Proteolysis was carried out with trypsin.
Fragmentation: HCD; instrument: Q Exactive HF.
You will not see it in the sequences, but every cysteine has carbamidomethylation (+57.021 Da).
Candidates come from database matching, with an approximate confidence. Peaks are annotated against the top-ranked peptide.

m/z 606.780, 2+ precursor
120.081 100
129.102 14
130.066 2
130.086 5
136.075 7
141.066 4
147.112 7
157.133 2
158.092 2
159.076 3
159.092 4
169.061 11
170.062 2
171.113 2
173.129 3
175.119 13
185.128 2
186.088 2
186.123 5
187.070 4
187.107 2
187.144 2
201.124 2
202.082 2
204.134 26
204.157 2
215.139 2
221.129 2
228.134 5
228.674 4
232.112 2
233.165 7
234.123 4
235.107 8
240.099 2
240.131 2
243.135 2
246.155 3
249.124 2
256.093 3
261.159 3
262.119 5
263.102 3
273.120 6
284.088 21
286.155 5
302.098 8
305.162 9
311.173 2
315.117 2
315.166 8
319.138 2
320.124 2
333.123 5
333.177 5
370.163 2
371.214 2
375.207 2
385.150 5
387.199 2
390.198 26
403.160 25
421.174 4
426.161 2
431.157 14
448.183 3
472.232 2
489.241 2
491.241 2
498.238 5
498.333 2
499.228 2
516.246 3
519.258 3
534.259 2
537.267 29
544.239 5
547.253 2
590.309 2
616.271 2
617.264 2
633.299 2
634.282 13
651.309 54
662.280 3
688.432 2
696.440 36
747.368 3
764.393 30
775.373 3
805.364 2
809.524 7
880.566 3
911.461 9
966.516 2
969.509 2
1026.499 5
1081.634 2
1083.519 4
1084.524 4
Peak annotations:
y1	147.112
y2	204.134
y3	333.177
y4	390.198
y5	537.267
y6	651.309
y7	764.393
y8	911.461
y10	1083.519
b2	187.070
b3	302.098
y1-H2O	129.102
y1-NH3	130.086
y2-H2O	186.123
y2-NH3	187.107
y3-H2O	315.166
y5-H2O	519.258
y6-H2O	633.299
y6-NH3	634.282
y7-NH3	747.368
b2-H2O	169.061
b3-H2O	284.088
b4-H2O	431.157
b5-H2O	544.239
a2	159.076
LN internal	228.134
FL-CO internal	233.165
NF-CO internal	234.123
DF-CO internal	235.107
FL internal	261.159
NF internal	262.119
DF internal	263.102
NFG internal	319.138
GDF internal	320.124
NFGE internal	448.183
Imm-F	120.081
y10 iso1	1084.524
ID: EGDFLNFGEGK [99%]
Modified residues: none
Calculated mass: 1211.5459 Da
Bond coverage: 10 of 10
Observed mass: 1211.545 Da